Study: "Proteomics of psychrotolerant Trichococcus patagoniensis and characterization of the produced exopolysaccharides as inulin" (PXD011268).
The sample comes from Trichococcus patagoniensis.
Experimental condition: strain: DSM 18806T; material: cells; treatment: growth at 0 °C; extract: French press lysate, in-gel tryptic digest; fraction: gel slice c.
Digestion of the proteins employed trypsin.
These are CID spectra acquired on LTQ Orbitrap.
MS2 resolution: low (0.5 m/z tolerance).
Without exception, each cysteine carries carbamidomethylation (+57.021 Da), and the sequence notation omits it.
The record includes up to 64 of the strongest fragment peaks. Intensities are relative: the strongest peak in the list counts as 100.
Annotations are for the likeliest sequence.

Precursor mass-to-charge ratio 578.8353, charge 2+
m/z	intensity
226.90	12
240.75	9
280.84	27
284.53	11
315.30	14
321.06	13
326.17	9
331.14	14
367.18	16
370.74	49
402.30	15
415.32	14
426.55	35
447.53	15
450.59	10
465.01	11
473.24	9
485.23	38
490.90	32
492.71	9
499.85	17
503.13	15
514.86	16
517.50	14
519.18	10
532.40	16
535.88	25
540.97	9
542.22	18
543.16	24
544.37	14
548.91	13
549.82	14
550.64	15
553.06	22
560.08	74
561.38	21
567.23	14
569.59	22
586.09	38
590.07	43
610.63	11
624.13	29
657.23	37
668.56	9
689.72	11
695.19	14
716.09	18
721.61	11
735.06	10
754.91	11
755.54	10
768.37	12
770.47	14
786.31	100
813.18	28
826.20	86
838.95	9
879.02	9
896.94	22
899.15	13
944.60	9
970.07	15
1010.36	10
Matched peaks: y3 = 331.14 | b4 = 370.74 | b5 = 499.85 | b6-H2O = 553.06 | precursor-H2O^2 = 569.59 | y6 = 586.09 | b7-H2O = 624.13 | y7 = 657.23 | y8 = 786.31 | b9 = 826.20 | y9 = 899.15 | b11 = 1010.36
Candidates:
* GEALEAAIAALK (0.99)
Calculated monoisotopic mass: 1155.6499 Da | Explained intensity: 33% | Protein: Phosphoglycerate kinase (pgk, A0A2T5IN96) | Position in protein: 97-108 | Taxon: Trichococcus patagoniensis | Precursor neutral mass: 1155.656 Da | Order not fixed by the main ion series: G1-A3, A7-A9, A10-L11